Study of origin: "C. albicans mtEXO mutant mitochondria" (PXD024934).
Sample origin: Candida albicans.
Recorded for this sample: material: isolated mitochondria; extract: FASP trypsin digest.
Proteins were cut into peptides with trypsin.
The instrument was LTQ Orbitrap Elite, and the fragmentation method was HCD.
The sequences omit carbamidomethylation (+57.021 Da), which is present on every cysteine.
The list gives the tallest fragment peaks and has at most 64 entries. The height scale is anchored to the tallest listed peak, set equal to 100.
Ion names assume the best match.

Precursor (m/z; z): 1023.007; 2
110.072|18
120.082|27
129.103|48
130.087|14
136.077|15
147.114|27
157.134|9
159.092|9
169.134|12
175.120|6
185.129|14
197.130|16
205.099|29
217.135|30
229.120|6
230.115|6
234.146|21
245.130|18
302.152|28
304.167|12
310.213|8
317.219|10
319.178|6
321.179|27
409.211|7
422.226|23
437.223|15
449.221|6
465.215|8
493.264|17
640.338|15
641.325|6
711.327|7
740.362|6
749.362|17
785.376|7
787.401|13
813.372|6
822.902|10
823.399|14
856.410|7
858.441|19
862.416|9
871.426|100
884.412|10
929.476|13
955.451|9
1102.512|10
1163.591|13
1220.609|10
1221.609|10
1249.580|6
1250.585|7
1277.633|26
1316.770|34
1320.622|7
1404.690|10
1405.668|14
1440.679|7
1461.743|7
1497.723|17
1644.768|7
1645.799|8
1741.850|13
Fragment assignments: 147.114 [y1+]; 234.146 [y2+]; 321.179 [y3+]; 422.226 [y4+]; 493.264 [y5+]; 640.338 [y6+]; 787.401 [y7+]; 858.441 [y8+]; 929.476 [y9+]; 1163.591 [y11+]; 1220.609 [y12+]; 1277.633 [y13+]; 1497.723 [y15+]; 749.362 [y15++]; 822.902 [y16++]; 1741.850 [y17+]; 871.426 [y17++]; 205.099 [b2+]; 304.167 [b3+]; 1405.668 [b14+]; 129.103 [y1-H2O+]; 130.087 [y1-NH3+]; 740.362 [y15-H2O++]; 862.416 [y17-H2O++]; 169.134 [internal VP-CO]; 197.130 [internal VP]; 217.135 [internal PF-CO]; 245.130 [internal PF]; 302.152 [internal PFG]; 437.223 [internal AAFF]; 465.215 [internal PFGY]; 110.072 [imm. H]; 120.082 [imm. F]; 136.077 [imm. Y]; 823.399 [y16++ M+1]; 1221.609 [y12+ M+1]
Peptide candidates:
#1 FGVPFGYGGPHAAFFATSSK, confident
Molecular formula: C99H133N23O25; Monoisotopic mass: 2043.9843 Da; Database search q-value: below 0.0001; Protein match: Glycine cleavage system P protein (GCV2, A0A1D8PE97); Position in protein: 308-327; Taxon: Candida albicans; Order not fixed by the main ion series: F1-G2, G6-Y7, P10-H11